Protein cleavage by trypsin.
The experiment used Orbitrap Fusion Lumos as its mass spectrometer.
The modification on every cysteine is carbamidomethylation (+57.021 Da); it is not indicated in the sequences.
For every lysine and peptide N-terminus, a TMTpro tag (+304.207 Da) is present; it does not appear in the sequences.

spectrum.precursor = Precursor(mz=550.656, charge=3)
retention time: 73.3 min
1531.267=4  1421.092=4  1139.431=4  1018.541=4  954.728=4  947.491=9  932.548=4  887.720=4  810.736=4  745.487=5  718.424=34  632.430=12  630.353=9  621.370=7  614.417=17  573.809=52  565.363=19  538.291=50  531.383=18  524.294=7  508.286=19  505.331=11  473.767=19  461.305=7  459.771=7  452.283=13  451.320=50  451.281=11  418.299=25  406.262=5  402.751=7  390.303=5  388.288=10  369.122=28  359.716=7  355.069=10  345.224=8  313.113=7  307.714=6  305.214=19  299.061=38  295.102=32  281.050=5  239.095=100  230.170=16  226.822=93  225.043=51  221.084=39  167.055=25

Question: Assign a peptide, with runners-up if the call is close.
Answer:
1. IITAGGDPLYVAR 0.99

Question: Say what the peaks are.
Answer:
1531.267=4 [unknown]  1421.092=4 [unknown]  1139.431=4 [unknown]  1018.541=4 [y10]  954.728=4 [unknown]  947.491=9 [y9]  932.548=4 [b7]  887.720=4 [unknown]  810.736=4 [unknown]  745.487=5 [unknown]  718.424=34 [y6]  632.430=12 [b3]  630.353=9 [unknown]  621.370=7 [y5]  614.417=17 [b3-H2O]  573.809=52 [unknown]  565.363=19 [unknown]  538.291=50 [unknown]  531.383=18 [b2]  524.294=7 [unknown]  508.286=19 [y4]  505.331=11 [unknown]  473.767=19 [unknown]  461.305=7 [unknown]  459.771=7 [unknown]  452.283=13 [unknown]  451.320=50 [unknown]  451.281=11 [unknown]  418.299=25 [b1]  406.262=5 [unknown]  402.751=7 [unknown]  390.303=5 [a1]  388.288=10 [unknown]  369.122=28 [unknown]  359.716=7 [y6^2]  355.069=10 [unknown]  345.224=8 [y3]  313.113=7 [unknown]  307.714=6 [unknown]  305.214=19 [cleaved tag]  299.061=38 [unknown]  295.102=32 [unknown]  281.050=5 [unknown]  239.095=100 [unknown]  230.170=16 [unknown]  226.822=93 [unknown]  225.043=51 [unknown]  221.084=39 [unknown]  167.055=25 [unknown]